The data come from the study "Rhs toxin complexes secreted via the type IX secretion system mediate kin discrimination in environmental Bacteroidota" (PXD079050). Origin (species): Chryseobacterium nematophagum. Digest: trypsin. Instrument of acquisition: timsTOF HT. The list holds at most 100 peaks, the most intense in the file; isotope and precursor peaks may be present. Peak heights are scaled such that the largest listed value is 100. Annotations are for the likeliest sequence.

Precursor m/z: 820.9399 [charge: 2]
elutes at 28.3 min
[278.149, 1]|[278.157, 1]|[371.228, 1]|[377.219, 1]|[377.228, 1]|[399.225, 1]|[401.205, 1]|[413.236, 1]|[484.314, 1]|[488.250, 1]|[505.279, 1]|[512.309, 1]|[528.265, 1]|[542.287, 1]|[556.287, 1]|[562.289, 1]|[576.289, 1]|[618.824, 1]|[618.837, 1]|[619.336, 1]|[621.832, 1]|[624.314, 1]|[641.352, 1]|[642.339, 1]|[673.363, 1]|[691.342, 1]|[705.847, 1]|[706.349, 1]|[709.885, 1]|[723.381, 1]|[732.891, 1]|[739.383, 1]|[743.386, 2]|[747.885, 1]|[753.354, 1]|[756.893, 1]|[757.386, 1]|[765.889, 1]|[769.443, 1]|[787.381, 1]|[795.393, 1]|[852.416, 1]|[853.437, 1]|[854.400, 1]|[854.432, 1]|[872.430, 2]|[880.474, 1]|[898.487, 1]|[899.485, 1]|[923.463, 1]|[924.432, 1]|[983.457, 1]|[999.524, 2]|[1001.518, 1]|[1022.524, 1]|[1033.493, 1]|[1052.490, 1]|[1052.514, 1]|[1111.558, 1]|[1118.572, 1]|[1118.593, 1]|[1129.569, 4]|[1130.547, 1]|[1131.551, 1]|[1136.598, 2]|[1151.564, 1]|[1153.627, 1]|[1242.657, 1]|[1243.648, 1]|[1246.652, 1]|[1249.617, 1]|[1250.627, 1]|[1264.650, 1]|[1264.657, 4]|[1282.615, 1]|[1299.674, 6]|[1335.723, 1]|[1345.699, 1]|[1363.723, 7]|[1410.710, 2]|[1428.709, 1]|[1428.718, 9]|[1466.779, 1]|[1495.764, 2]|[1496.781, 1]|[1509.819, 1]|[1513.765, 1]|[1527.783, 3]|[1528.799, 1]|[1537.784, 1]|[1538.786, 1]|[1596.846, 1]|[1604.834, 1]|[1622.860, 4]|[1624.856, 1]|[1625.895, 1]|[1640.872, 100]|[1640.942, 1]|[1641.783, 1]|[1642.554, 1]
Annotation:
278.16,y2
377.22,y3
505.28,y4
642.34,y5
743.39,y6
872.43,y7
1129.57,y9
1242.66,y10
621.83,y10(2+)
1299.67,y11
1428.72,y12
1527.78,y13
399.23,b4
512.31,b5
641.35,b6
769.44,b7
898.49,b8
1136.60,b10
1264.66,b11
1363.72,b12
747.89,b13(2+)
488.25,y4-NH3
1111.56,y9-H2O
556.29,y9-H2O(2+)
1410.71,y12-H2O
706.35,y12-NH3(2+)
880.47,b8-H2O
1118.59,b10-H2O
1246.65,b11-H2O
624.31,b11-NH3(2+)
673.36,b12-H2O(2+)
371.23,a4
484.31,a5
1335.72,a12
1640.87,p
899.49,b8 M+1
1528.80,y13 M+1
First choice: LVEGIEKETHQVMK, 99%
Modified residues: none; Elemental formula: C71H121N19O23S; Explained intensity: 83%; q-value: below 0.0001; Source protein: RidA family protein (D1631_01585, A0A3M7TCN2); Organism: Chryseobacterium nematophagum; Neutral mass: 1639.865 Da; Order taken from the database: none